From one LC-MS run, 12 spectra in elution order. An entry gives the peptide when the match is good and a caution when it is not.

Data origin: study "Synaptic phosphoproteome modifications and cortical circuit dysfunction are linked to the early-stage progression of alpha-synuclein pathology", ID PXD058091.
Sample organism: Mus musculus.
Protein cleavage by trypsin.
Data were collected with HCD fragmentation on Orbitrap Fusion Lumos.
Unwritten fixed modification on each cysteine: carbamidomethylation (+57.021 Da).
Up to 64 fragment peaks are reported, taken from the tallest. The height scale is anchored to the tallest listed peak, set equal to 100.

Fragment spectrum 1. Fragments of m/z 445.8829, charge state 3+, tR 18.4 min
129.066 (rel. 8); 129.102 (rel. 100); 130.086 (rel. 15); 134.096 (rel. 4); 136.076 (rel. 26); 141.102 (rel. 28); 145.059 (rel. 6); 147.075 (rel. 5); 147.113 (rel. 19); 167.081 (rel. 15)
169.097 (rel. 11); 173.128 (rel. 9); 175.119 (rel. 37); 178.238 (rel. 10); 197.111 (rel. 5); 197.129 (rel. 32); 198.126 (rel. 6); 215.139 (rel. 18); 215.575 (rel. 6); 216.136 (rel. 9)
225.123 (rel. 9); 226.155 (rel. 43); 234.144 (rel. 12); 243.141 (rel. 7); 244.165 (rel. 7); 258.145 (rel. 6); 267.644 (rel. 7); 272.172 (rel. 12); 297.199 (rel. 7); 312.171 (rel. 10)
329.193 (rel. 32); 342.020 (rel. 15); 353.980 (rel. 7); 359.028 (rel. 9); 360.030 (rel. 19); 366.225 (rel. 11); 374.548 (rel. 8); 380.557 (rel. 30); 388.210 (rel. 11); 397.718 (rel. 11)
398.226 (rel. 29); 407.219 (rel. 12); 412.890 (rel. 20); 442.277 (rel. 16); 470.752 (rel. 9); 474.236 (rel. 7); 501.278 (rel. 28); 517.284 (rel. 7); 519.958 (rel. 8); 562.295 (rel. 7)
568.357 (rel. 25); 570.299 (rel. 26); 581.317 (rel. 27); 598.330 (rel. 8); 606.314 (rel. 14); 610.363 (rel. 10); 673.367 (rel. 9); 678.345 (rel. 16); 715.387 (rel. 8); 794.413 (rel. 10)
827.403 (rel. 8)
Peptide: unknown

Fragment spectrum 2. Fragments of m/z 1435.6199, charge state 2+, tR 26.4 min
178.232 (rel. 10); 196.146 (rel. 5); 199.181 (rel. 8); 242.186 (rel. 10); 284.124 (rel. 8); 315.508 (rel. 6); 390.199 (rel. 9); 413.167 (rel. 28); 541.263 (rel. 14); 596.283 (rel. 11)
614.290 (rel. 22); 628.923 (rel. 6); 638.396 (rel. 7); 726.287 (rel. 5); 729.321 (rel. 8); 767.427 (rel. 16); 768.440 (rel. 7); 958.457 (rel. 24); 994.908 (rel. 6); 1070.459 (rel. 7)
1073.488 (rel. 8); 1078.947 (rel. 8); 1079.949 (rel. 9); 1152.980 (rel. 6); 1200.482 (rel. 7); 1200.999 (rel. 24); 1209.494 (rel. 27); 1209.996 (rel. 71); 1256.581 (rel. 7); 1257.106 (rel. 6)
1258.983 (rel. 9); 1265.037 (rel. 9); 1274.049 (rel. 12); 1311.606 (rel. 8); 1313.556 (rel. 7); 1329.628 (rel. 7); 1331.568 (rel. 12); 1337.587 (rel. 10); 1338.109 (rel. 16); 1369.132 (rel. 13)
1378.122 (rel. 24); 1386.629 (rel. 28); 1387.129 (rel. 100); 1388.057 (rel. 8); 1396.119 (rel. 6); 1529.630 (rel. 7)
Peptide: LLKPGEEPS(ph)EYTDEEDTKDHSKQD - 45%; or LLKPGEEPSEYT(ph)DEEDTKDHSKQD - 40%
The fragments leave the site open.
Protein match: Membrane-associated progesterone receptor component 2 (Pgrmc2, Q80UU9) | Residues: 194-217
Fragment ions (top candidate): 390.199 y3, 614.290 y5, 729.321 y6, 958.457 y8, 1073.488 y9, 1331.568 y11, 638.396 b6, 767.427 b7, 596.283 y5-18, 1313.556 y11-18, 1529.630 y13-18, 1209.494 y21-98^2+, 199.181 a2, 1386.629 p-98^2+, 284.124 internal PGE, 413.167 internal PGEE, 1209.996 y21-98^2+ 13C

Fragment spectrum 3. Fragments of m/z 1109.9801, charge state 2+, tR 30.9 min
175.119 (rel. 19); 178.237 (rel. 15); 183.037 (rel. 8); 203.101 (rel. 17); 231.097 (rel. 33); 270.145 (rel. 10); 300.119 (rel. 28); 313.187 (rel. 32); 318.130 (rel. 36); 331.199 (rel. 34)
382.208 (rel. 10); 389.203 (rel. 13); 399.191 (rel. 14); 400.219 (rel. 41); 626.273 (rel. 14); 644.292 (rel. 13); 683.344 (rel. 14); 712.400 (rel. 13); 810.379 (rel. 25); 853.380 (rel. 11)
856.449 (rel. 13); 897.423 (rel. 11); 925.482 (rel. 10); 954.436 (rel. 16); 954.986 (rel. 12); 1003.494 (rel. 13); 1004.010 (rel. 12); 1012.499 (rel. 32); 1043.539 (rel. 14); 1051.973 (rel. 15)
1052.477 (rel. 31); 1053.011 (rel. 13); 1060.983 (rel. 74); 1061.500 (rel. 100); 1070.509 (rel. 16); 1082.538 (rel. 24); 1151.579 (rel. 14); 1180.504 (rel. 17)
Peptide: TESVTSGPLS(ph)PEGSPSKS(ph)PSK - 55%; or TESVTS(ph)GPLSPEGSPSKS(ph)PSK - 15%; or TESVT(ph)SGPLSPEGSPSKS(ph)PSK - 10%; or anything else - 20%
The fragments leave the site open.
Fragment ions (top candidate): 331.199 y3, 810.379 y7, 897.423 y8, 954.436 y9, 1180.504 y11, 231.097 b2, 318.130 b3, 313.187 y3-18, 400.219 y4-98, 712.400 y7-98, 856.449 y9-98, 1082.538 y11-98, 300.119 b3-18, 399.191 b4-18, 644.292 b7-18, 203.101 a2, 1060.983 p-98^2+

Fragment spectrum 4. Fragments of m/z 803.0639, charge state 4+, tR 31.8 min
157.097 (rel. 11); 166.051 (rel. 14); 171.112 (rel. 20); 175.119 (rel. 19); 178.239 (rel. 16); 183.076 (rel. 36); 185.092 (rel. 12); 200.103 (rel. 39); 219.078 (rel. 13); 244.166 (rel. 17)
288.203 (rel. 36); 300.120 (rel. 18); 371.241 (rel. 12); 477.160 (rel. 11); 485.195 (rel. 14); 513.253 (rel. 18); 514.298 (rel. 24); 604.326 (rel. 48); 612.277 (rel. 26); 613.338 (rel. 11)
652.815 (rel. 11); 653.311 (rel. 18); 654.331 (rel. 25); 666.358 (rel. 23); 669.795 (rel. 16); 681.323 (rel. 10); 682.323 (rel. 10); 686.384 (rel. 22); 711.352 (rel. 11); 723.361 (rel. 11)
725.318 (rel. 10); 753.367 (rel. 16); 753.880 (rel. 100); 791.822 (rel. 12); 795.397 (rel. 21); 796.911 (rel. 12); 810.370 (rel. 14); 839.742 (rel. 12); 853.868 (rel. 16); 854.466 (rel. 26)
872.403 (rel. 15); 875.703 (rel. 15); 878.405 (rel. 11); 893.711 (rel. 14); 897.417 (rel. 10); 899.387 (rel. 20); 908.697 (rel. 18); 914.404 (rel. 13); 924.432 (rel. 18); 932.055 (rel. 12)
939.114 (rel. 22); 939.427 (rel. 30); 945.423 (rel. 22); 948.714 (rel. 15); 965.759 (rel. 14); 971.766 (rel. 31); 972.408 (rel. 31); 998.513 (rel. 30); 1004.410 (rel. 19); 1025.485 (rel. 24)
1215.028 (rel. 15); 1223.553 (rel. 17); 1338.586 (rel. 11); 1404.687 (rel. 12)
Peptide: GLM(ox)AGGRPEGQYS(ph)EDEDT(ph)DTEEYREAK - 70%; or GLM(ox)AGGRPEGQY(ph)SEDEDT(ph)DTEEYREAK - 20%
The fragments leave the site open.
Protein match: Chaperone Ric-8A (Ric8a, Q3TIR3) | Residues: 423-449
Fragment ions (top candidate): 666.358 y5, 795.397 y6, 924.432 y7, 1025.485 y8, 513.253 y8^2+, 171.112 b2, 1223.553 y10-98, 612.277 y10-98^2+, 1338.586 y11-98, 669.795 y11-98^2+, 791.822 y13-98^2+

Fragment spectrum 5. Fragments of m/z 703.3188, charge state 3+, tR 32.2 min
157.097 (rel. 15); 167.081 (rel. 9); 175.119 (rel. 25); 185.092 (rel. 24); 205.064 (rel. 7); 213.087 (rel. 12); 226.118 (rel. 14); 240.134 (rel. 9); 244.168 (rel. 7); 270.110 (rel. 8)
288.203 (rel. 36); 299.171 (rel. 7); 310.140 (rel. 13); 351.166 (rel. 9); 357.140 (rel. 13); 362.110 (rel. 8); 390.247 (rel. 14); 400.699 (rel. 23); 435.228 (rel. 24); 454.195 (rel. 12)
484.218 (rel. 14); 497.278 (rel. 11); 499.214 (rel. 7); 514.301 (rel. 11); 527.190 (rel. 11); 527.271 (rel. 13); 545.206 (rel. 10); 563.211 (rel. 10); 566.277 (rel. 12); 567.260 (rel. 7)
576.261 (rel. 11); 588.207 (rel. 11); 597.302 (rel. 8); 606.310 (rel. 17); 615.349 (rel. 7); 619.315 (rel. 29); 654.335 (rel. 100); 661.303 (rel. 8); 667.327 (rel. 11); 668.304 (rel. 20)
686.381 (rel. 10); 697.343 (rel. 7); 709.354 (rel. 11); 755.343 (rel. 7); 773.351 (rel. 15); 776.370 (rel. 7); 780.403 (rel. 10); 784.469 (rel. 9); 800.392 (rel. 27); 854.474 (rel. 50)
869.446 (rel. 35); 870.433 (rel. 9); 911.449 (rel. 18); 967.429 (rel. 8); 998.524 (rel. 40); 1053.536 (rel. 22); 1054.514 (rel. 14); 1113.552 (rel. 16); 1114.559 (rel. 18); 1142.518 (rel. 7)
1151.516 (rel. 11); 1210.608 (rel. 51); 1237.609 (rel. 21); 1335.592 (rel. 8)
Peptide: M(ox)GPSSSPIPSPSPS(ph)PTDSKR - 70%; or M(ox)GPSSSPIPSPSPSPT(ph)DSKR - 15%
The fragments leave the site open.
Protein match: Protein kinase C gamma type (Prkcg, P63318) | Residues: 317-336
Fragment ions (top candidate): 175.119 y1, 390.247 y3, 606.310 y5, 967.429 y8, 484.218 y8^2+, 1151.516 y10, 576.261 y10^2+, 1335.592 y12, 668.304 y12^2+, 205.064 b2, 563.211 b6, 773.351 b8, 869.446 y8-98, 435.228 y8-98^2+, 1053.536 y10-98, 527.271 y10-98^2+, 567.260 y10-18^2+, 1237.609 y12-98, 619.315 y12-98^2+, 499.214 b6-64, 545.206 b6-18, 709.354 b8-64, 755.343 b8-18, 362.110 internal PS(ph)P

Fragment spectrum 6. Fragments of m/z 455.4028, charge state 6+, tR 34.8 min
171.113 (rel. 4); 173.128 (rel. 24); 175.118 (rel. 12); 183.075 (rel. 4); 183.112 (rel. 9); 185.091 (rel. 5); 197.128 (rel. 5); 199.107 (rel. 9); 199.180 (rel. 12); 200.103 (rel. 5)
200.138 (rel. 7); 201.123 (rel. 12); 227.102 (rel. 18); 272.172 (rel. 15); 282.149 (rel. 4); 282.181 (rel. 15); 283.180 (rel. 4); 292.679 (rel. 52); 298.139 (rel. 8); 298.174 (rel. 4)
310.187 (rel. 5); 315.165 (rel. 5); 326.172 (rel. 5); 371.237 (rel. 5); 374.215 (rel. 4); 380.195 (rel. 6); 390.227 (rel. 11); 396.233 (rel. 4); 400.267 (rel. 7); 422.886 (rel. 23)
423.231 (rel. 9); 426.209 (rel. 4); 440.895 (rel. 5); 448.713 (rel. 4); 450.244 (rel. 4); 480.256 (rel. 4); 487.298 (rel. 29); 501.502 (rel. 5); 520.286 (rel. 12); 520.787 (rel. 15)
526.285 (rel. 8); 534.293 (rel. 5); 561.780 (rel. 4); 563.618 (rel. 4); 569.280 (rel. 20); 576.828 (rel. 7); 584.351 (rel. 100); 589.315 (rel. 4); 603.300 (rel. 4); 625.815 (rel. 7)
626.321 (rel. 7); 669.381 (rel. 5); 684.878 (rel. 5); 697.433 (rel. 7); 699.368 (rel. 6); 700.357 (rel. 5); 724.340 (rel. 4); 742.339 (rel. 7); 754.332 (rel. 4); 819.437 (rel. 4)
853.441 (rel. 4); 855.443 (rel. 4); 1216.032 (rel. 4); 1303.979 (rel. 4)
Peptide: VTVPEAQAKS(ph)PTAGDKDGPTLPSKPR - 70%; or VTVPEAQAKSPT(ph)AGDKDGPTLPSKPR - 10%; or VTVPEAQAKSPTAGDKDGPT(ph)LPSKPR - 5%
The fragments leave the site open.
Protein match: Sodium/potassium/calcium exchanger 2 (Slc24a2, Q8BUN9) | Residues: 303-328
Fragment ions (top candidate): 175.118 y1, 272.172 y2, 400.267 y3, 487.298 y4, 584.351 y5, 292.679 y5^2+, 697.433 y6, 534.293 y10^2+, 480.256 y14^3+, 201.123 b2, 526.285 b5, 853.441 y17-98^2+, 183.112 b2-18, 282.181 b3-18, 173.128 a2, 171.113 internal PT-28, 185.091 internal PS, 197.128 internal VP, 199.107 internal PT, 200.103 internal AQ, 200.138 internal AK, 227.102 internal PE, 298.139 internal PEA, 298.174 internal TVP, 326.172 internal VPE

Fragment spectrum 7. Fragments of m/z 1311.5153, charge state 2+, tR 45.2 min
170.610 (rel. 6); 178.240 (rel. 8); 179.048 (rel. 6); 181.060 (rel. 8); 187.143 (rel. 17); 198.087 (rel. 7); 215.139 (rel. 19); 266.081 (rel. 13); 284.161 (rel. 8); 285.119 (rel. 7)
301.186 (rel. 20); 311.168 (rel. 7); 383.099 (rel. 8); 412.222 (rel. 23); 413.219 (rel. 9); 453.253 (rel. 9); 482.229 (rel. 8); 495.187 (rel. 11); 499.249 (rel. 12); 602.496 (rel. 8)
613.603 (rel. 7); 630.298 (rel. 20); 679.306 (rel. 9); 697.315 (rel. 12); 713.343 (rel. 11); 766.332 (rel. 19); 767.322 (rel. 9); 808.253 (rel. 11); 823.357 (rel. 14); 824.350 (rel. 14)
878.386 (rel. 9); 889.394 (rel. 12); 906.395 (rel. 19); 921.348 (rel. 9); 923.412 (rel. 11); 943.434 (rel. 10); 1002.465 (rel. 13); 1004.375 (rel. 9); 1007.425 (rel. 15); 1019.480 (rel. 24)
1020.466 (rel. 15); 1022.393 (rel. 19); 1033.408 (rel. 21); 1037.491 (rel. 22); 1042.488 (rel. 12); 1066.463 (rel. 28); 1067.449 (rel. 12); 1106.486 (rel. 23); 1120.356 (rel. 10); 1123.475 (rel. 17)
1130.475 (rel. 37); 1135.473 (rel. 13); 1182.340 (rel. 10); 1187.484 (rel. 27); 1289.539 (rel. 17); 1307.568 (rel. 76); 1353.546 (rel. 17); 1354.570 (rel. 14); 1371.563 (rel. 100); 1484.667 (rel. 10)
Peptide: TLS(ph)QSSES(ph)GTLPSGPPGHTM(ox)EVSC - 30%; or TLS(ph)QSS(ph)ESGTLPSGPPGHTM(ox)EVSC - 20%; or TLS(ph)QSSESGT(ph)LPSGPPGHTM(ox)EVSC - 10%; or TLSQS(ph)SES(ph)GTLPSGPPGHTM(ox)EVSC - 10%; or anything else - 30%
The fragments leave the site open.
Fragment ions (top candidate): 179.048 y1, 266.081 y2, 1033.408 y9, 1187.484 y11, 1371.563 y13, 1484.667 y14, 215.139 b2, 1066.463 y10-64, 1307.568 y13-64, 1353.546 y13-18, 284.161 b3-98, 412.222 b4-98, 499.249 b5-98, 1120.356 b10-18, 187.143 a2, 383.099 internal S(ph)QS

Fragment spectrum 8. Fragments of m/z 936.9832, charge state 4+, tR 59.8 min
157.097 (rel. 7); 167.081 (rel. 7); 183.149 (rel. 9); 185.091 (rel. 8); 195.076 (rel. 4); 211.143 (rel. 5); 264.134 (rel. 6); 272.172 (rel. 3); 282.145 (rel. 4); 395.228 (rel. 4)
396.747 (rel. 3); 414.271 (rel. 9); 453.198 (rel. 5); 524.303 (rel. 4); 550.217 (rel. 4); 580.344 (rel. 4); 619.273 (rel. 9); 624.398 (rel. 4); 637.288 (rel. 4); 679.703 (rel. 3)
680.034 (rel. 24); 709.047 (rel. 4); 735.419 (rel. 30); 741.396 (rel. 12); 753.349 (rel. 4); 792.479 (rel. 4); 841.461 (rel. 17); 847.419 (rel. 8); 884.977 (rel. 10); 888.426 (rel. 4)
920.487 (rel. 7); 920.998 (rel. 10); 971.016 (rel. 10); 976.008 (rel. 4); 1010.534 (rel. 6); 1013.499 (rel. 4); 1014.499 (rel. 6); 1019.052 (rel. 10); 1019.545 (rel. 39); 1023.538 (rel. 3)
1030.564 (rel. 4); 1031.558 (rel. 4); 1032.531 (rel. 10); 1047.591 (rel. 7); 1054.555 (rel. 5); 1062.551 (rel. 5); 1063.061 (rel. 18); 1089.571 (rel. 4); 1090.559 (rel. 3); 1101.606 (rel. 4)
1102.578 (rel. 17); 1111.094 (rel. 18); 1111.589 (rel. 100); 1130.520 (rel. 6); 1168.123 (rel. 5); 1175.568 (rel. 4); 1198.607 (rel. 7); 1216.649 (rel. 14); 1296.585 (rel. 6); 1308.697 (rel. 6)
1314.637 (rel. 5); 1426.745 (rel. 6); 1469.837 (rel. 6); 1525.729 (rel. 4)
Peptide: IAKTPS(ph)PPEEPSPLPSPTASPNHTLAPASPAPVRPR - 85%; or anything else - 15%
Chemical formula: C163H263N46O53P | Intensity explained: 34%
Fragment ions: 272.172 y2, 624.398 y5, 792.479 y7, 396.747 y7^2+, 1047.591 y10, 524.303 y10^2+, 1469.837 y14, 735.419 y14^2+, 1019.052 y20^2+, 679.703 y20^3+, 1062.551 y21^2+, 1111.094 y22^2+, 414.271 b4, 1130.520 b10, 1525.729 b30^2+, 1030.564 y10-17, 1101.606 y11-17, 1010.534 y20-17^2+, 1102.578 y22-17^2+, 580.344 b6-98, 1032.531 b10-98, 1296.585 b12-18, 1426.745 b14-98, 1089.571 b22-98^2+, 264.134 internal PSP-18, 282.145 internal PSP, 395.228 internal PSPL, 453.198 internal PPEE, 1031.558 y10-17 13C

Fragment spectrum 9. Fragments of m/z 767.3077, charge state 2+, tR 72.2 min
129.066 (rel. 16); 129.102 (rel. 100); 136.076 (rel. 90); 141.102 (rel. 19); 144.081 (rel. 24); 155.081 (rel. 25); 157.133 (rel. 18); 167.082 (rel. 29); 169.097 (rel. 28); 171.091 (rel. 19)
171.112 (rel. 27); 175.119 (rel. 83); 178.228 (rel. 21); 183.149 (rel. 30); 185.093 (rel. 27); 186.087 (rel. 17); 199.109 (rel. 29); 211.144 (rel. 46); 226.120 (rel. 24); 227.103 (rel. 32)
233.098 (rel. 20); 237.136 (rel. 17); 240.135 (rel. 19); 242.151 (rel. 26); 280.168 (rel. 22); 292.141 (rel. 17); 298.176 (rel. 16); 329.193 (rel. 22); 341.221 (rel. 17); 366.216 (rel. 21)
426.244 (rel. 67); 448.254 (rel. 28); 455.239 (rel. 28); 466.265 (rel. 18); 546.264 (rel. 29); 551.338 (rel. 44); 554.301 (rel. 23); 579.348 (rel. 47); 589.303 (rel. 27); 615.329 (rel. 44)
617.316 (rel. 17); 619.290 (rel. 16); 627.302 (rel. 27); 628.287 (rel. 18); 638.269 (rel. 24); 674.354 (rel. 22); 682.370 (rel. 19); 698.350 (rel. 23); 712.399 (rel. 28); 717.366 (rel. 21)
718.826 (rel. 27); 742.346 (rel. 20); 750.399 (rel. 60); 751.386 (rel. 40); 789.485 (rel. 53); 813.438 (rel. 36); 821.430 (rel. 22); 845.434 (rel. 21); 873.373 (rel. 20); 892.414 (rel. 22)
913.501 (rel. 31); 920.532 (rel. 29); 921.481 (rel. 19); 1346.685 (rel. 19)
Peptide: unknown

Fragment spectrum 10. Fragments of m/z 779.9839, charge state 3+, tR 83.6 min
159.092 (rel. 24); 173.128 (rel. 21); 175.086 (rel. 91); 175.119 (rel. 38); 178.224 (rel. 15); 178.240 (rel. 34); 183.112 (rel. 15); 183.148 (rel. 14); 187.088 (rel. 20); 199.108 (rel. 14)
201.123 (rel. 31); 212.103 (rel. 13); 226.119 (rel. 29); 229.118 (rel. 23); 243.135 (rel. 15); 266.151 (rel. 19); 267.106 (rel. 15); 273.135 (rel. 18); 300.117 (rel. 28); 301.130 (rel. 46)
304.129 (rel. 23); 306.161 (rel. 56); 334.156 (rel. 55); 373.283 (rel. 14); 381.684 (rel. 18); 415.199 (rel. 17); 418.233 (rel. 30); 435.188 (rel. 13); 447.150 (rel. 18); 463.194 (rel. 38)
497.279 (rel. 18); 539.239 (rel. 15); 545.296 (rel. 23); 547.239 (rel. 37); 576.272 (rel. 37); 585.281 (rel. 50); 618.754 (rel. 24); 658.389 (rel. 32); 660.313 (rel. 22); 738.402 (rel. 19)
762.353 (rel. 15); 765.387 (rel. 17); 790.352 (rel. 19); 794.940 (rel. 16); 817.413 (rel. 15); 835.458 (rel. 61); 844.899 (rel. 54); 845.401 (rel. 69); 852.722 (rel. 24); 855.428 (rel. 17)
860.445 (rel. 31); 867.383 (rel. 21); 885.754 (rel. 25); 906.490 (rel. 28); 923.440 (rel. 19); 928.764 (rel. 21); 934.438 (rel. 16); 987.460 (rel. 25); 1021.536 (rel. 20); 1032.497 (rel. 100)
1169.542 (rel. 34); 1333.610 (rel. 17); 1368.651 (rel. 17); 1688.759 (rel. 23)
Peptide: HYTVGS(ph)YDS(ph)FDAPSDYIIK - 45%; or HYT(ph)VGSYDS(ph)FDAPSDYIIK - 30%; or HYT(ph)VGSY(ph)DSFDAPSDYIIK - 5%; or anything else - 20%
The fragments leave the site open.
Fragment ions (top candidate): 373.283 y3, 738.402 y6, 835.458 y7, 418.233 y7^2+, 906.490 y8, 1021.536 y9, 301.130 b2, 790.352 b7-98, 273.135 a2

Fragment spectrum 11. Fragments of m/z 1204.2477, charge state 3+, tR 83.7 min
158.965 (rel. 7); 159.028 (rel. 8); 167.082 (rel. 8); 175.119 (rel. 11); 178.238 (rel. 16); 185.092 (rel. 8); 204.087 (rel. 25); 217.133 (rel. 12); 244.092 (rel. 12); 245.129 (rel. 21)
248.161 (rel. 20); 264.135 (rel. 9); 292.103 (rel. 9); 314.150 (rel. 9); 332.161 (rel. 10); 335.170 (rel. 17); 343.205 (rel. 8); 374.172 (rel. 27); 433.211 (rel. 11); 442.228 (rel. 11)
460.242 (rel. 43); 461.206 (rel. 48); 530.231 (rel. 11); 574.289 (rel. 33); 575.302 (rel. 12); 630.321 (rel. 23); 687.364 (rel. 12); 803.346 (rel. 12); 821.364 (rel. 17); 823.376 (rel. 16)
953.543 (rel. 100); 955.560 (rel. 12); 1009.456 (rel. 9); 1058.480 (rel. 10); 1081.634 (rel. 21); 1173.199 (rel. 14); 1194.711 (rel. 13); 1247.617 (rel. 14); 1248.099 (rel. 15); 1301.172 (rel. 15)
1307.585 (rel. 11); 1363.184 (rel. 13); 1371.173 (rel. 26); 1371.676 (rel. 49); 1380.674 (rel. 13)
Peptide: SPFEIISPPASPPEMTGQRVPSAPGQES(ph)PVPDTK - 50%; or anything else - 50%
Fragment ions: 248.161 y2, 460.242 y4, 185.092 b2, 332.161 b3, 461.206 b4, 574.289 b5, 687.364 b6, 442.228 y4-18, 167.082 b2-18, 314.150 b3-18, 433.211 a4, 374.172 internal PFE

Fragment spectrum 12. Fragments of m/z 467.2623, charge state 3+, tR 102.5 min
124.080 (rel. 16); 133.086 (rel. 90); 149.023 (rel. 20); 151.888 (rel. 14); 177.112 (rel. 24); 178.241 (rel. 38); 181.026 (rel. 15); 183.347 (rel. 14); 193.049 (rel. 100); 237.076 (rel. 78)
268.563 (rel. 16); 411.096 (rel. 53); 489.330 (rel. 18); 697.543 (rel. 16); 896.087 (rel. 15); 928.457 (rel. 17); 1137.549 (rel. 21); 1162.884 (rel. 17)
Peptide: unknown